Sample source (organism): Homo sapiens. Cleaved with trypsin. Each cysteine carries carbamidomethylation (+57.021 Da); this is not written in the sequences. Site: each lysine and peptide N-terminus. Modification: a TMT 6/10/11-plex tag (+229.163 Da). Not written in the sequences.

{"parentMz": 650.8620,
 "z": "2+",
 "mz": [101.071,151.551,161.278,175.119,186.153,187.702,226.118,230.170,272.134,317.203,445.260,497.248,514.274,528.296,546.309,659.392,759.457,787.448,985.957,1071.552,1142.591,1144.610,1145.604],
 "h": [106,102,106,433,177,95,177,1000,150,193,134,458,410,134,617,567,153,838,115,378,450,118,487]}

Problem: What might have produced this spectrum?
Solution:
1) SQTLQPQNR, very strong

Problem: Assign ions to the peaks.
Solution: 230.17 = intact tag | 787.45 = b5 | 546.31 = b3 | 659.39 = b4 | 497.25 = y4-NH3 | 175.12 = y1 | 514.27 = y4 | 317.20 = b1 | 226.12 = int. QP | 759.46 = a5 | 272.13 = y2-NH3 | 445.26 = b2 | 528.30 = b3-H2O | 101.07 = imm Q